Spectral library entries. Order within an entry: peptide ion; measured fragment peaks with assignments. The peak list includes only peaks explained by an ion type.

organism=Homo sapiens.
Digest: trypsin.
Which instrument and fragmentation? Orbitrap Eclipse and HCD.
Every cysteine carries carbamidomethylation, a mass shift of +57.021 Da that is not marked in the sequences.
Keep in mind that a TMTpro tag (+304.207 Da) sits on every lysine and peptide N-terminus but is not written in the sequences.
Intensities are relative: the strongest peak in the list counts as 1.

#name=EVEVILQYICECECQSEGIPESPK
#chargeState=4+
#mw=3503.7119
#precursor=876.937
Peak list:
136.075;0.092 <Y immonium>
199.071;0.065 <internal SE-H2O>
199.107;0.206 <internal PE-CO>
217.081;0.049 <internal SE>
227.102;0.283 <internal PE>
242.149;0.155 <internal LQ>
262.085;0.037 <internal CE-CO>
264.134;0.027 <internal QY-CO>
272.069;0.085 <internal CE-H2O>
274.103;0.049 <internal SEG>
274.690;0.167 <y2^2>
289.096;0.091 <internal CQ>
290.080;0.180 <internal CE>
292.129;0.032 <internal QY>
305.214;0.077 <cleaved tag>
314.134;0.207 <internal PES>
318.206;0.069 <y3^2>
403.164;0.030 <internal ICE>
405.212;0.043 <internal LQY>
418.138;0.030 <internal ECQ>
422.248;0.042 <y5-H2O^2>
431.253;0.204 <y5^2>
434.256;0.138 <b1>
450.110;0.139 <internal CEC>
451.320;0.302 <y1>
533.325;0.115 <b2>
548.372;0.817 <y2>
578.168;0.035 <internal CECQ>
579.153;0.069 <internal CECE>
617.393;0.045 <y3-H2O>
634.372;0.032 <a3>
635.404;0.411 <y3>
662.367;0.576 <b3>
733.441;0.061 <a4>
746.435;0.034 <y4-H2O>
761.435;1.000 <b4>
843.488;0.035 <y5-H2O>
846.523;0.036 <a5>
861.498;0.797 <y5>
874.519;0.787 <b5>
987.602;0.309 <b6>
1115.659;0.244 <b7>
1278.723;0.102 <b8>
1391.808;0.045 <b9>
1392.811;0.054 <b9 M+1>
$$$$
Chance of being right: 99%

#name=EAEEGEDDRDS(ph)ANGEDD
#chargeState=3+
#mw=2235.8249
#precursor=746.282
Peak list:
159.076;0.158 <internal EG-CO>
187.071;0.347 <internal EG>
227.065;0.116 <internal ED-H2O>
231.060;0.274 <y2-H2O>
245.076;0.069 <internal ED>
249.071;0.878 <y2>
284.087;0.132 <internal GED-H2O>
302.097;0.141 <internal GED>
305.214;0.078 <cleaved tag>
406.262;0.081 <a1>
417.124;0.089 <y4-H2O>
434.256;0.619 <b1>
477.298;0.080 <a2>
487.283;0.074 <b2-H2O>
505.293;0.685 <b2>
606.341;0.149 <a3>
634.335;1.000 <b3>
668.301;0.116 <b9^2>
725.815;0.289 <b10^2>
735.382;0.083 <a4>
760.324;0.493 <b11-H3PO4^2>
763.377;0.359 <b4>
795.843;0.318 <b12-H3PO4^2>
820.398;0.247 <b5>
852.864;0.333 <b13-H3PO4^2>
881.374;0.320 <b14-H3PO4^2>
901.853;0.087 <b13^2>
945.895;0.223 <b15-H3PO4^2>
949.441;0.085 <b6>
994.891;0.085 <b15^2>
1064.465;0.228 <b7>
1179.491;0.127 <b8>
$$$$
Chance of being right: 99%

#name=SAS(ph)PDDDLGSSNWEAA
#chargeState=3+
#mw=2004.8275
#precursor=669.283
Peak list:
159.091;0.973 <W immonium>
161.092;0.289 <y2>
305.214;0.144 <cleaved tag>
328.113;0.113 <internal PDD>
392.246;0.485 <b1>
430.171;0.077 <internal NWE>
443.140;0.194 <internal PDDD>
463.283;0.190 <b2>
532.305;0.909 <b3-H3PO4>
630.282;0.068 <b3>
744.383;0.221 <b5-H3PO4>
842.360;0.074 <b5>
859.410;0.205 <b6-H3PO4>
974.436;1.000 <b7-H3PO4>
1054.402;0.087 <b7-H2O>
1072.412;0.376 <b7>
1087.519;0.184 <b8-H3PO4>
1144.540;0.078 <b9-H3PO4>
$$$$
Chance of being right: 99%

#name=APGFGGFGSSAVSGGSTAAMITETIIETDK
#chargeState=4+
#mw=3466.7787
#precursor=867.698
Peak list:
120.080;0.842 <F immonium>
305.214;0.197 <cleaved tag>
376.251;0.546 <b1>
451.319;0.873 <y1>
530.325;0.161 <b3>
566.346;0.214 <y2>
667.393;0.418 <y3>
677.392;0.267 <b4>
734.414;0.181 <b5>
791.435;1.000 <b6>
796.435;0.365 <y4>
909.518;0.416 <y5>
938.502;0.193 <b7>
995.524;0.089 <b8>
1022.600;0.103 <y6>
1123.648;0.078 <y7>
1240.624;0.085 <b11>
1353.736;0.113 <y9>
$$$$
Chance of being right: 90%